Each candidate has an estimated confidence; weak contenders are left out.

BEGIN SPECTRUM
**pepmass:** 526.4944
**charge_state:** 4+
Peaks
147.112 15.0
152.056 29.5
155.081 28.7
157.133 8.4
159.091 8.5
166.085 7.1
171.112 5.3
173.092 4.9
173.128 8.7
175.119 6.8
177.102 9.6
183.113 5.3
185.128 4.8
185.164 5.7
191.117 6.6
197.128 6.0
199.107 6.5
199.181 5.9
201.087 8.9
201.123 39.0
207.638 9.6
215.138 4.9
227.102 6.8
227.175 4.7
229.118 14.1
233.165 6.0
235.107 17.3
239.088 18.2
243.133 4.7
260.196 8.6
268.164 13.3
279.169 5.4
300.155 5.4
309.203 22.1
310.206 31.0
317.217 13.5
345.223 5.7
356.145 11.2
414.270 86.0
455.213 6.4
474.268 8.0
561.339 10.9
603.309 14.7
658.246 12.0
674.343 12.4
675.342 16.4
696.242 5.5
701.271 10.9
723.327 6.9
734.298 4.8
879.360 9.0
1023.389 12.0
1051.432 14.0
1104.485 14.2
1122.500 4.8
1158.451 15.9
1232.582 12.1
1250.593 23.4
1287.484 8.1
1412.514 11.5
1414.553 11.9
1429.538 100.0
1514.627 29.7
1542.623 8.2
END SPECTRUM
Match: AAESLADPTEYENLFPGLK with a calcium ion in place of two protons (+37.947 Da) (unlocalised) (confidence 40%); else something else (confidence 60%)
Neutral mass: 2101.948 Da
Fragment assignments: 1429.538 b13, 414.270 y4, 1514.627 a14, 147.112 y1, 317.217 y3, 268.164 internal PGL, 1023.389 b10, 1412.514 b13-17, 561.339 y5, 207.638 y4^2, 260.196 y2, 1542.623 b14, 696.242 b7, 300.155 internal LAD, 734.298 internal PTEYEN

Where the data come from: Sample species: Mus musculus. Conditions of this sample: strain: NOD; material: pancreatic islets. The proteins had been digested by trypsin. Run on timsTOF. Multiply charged fragments may be listed at their singly charged m/z, since the data were charge-deconvoluted.